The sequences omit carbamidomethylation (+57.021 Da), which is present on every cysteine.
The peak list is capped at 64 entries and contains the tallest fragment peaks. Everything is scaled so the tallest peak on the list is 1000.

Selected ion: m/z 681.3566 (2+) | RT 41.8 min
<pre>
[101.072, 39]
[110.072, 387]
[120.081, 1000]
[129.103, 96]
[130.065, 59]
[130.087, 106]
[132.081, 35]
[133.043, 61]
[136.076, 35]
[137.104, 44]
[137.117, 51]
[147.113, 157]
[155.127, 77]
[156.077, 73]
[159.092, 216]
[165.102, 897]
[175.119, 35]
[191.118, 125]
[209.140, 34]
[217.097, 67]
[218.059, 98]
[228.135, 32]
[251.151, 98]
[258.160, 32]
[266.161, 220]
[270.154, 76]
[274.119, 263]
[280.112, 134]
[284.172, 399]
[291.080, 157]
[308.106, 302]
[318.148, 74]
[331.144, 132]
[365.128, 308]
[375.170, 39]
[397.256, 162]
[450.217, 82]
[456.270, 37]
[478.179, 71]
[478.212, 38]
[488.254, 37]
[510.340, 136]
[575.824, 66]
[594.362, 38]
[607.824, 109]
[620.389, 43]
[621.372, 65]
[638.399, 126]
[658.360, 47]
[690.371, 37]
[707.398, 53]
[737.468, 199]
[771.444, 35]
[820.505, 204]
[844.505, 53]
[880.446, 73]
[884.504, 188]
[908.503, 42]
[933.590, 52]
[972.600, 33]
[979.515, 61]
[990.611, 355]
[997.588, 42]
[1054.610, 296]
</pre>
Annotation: 101.072: immonium Q, 110.072: immonium H, 120.081: immonium F, 129.103: y1-H2O+, 130.087: y1-NH3+, 133.043: immonium C(cam), 147.113: y1+, 218.059: int CG, 228.135: int VQ, 251.151: int LH, 266.161: y2-H2O+, 280.112: a2+, 284.172: y2+, 308.106: b2+, 318.148: int GLM(+15.99), 331.144: int CGL, 365.128: b3+, 375.170: int M(+15.99)VQ, 397.256: y3+, 450.217: a4+, 478.179: int CGLM(+15.99), 478.212: b4+, 488.254: int LM(+15.99)VQ, 510.340: y4+, 575.824: y10-CH4SO++, 607.824: y10++, 621.372: y5-NH3+, 638.399: y5+, 737.468: y6+, 820.505: y7-CH4SO+, 884.504: y7+, 933.590: y8-CH4SO+, 990.611: y9-CH4SO+, 997.588: y8+, 1054.610: y9+
Peptide candidates:
#1 FCGLM(+15.99)VQLLHK (confidence 99%)
Modifications: oxidation on M5
Precursor mass error: -0.7 ppm
Explained intensity: 68%
Backbone bonds with an ion: 10 of 10
Protein's organism: Homo sapiens
Neutral mass: 1360.699 Da

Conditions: This sample is of Homo sapiens origin. Experimental condition: strain: HEK293; material: cells; method: SILAC labelling; fraction: 13. Digest: trypsin. MS/MS fragmentation: HCD.